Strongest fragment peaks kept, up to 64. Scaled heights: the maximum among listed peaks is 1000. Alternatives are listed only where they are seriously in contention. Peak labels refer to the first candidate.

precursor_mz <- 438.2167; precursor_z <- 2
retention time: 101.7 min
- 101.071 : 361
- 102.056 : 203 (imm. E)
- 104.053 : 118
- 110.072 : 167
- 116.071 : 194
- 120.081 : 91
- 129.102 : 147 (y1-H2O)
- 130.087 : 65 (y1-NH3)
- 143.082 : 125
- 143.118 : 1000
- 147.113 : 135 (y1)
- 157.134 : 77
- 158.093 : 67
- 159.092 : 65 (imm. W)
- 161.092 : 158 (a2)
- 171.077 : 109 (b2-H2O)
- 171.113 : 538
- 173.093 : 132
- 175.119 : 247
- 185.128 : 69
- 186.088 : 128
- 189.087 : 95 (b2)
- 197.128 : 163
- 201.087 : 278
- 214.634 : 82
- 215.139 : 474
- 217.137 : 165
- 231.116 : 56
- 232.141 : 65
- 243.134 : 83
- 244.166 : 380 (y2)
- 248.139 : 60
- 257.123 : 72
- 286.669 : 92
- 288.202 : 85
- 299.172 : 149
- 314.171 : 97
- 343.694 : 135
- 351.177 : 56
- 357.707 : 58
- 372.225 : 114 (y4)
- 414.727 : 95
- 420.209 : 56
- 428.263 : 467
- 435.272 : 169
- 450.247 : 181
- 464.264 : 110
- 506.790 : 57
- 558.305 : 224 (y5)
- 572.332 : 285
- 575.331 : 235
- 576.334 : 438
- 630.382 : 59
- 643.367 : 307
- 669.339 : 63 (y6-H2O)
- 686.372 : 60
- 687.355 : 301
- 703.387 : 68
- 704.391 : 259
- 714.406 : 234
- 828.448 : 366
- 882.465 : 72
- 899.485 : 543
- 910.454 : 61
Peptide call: STEWGAPK (confidence 0.85)
Calculated monoisotopic mass: 874.4185 Da
Intensity explained: 15%
Backbone bonds with an ion: 5 of 7
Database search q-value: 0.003
Observed mass: 874.419 Da
Peptide ends: one end was not made by the enzyme

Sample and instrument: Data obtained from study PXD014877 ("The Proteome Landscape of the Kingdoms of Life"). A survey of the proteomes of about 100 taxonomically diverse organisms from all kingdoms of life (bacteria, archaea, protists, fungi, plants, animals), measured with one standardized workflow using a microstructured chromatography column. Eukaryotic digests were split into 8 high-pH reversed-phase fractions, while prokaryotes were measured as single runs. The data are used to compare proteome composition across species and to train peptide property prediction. Conditions of this sample: organism: Gallus gallus; fraction: high-pH fraction 7. The protease used was trypsin. Spectra from Q Exactive, fragmentation method HCD.